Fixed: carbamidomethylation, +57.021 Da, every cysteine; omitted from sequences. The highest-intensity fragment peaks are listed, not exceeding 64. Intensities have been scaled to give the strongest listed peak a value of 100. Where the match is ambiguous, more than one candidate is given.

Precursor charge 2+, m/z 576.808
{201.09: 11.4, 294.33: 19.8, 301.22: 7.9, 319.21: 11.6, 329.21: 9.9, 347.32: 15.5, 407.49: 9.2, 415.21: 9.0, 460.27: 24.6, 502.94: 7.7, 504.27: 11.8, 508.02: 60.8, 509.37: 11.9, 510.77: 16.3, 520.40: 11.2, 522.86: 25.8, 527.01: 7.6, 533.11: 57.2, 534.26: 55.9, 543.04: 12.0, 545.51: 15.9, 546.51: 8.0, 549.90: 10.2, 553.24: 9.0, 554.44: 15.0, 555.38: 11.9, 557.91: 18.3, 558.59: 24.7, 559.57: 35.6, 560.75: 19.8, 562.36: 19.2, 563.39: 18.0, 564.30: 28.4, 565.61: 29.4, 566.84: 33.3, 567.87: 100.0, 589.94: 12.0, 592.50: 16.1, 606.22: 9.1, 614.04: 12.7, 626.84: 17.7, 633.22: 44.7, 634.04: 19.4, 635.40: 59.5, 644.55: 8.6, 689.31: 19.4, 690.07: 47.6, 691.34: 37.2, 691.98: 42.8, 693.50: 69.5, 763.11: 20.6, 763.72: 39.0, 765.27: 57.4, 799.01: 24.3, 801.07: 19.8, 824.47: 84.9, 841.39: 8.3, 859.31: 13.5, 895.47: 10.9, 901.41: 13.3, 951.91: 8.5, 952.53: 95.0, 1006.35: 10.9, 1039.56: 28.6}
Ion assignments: precursor-H2O++ (567.87) | y9+ (952.53) | y7+ (824.47) | y6+ (693.50) | y10+ (1039.56) | b5+ (460.27) | y2+ (294.33) | y5+ (592.50) | y6++ (347.32) | b2+ (201.09) | y10++ (520.40) | y8+ (895.47) | b4+ (329.21) | b9-H2O+ (841.39) | a4+ (301.22)
Putative peptide: ISGAMTNAIFK, secure
Mods: none
Elemental formula: C51H85N13O15S
Calculated mass: 1151.6009 Da
Share of listed intensity explained: 31%
Backbone bonds with an ion: 7 of 10
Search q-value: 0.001
Protein: Choline kinase (CKI1, P20485)
Location: 153-163
Taxon: Saccharomyces cerevisiae
Precursor neutral mass: 1151.601 Da
Residues the ladder does not order: N7-I9, F10-K11

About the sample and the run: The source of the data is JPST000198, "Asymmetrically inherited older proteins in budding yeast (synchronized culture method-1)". The sample is from Saccharomyces cerevisiae. Conditions of this sample: material: mother cells; treatment: alpha-factor synchronization; time: one cell cycle after G1 release; fraction: fraction 23. Cleaved with trypsin. Source instrument: LTQ Orbitrap. Fragment m/z values are accurate only to about 0.5.